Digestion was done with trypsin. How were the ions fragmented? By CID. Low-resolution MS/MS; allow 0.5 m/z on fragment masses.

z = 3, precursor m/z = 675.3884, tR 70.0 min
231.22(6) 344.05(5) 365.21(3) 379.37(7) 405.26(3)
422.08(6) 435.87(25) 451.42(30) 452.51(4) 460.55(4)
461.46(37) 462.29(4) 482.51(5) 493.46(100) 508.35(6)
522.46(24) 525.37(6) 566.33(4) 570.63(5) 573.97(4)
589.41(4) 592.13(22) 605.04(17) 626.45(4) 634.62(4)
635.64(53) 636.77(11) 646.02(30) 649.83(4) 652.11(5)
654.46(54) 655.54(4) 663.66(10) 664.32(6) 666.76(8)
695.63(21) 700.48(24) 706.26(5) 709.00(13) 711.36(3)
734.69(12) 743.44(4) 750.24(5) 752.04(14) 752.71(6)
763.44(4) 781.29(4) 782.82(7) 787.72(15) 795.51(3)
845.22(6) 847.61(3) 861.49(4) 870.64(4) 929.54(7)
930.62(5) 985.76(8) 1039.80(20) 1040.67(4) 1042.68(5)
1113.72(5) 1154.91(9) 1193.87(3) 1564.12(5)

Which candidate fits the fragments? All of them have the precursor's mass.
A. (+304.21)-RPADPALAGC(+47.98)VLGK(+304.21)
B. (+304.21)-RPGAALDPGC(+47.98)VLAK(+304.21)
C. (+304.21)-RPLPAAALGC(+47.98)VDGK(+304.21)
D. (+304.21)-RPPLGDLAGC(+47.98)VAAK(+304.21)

B
Counting the matched b and y ions gives 9 for A, 22 for B, 10 for C and 11 for D.

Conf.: 90%
Peaks accounted for: [(344.05, "b4++"), (379.37, "b5++"), (435.87, "b6++"), (451.42, "y1"), (452.51, "y1 M+1"), (461.46, "b1"), (462.29, "b1 M+1"), (493.46, "b7++"), (522.46, "y2"), (570.63, "b9++"), (634.62, "y9++"), (635.64, "y3"), (636.77, "y3 M+1"), (646.02, "b10++"), (695.63, "b11++"), (734.69, "y4"), (752.04, "b12++"), (782.82, "y13++"), (787.72, "b13++"), (870.64, "b6"), (985.76, "b7"), (1039.80, "y7"), (1040.67, "y7 M+1"), (1154.91, "y8"), (1564.12, "y13")]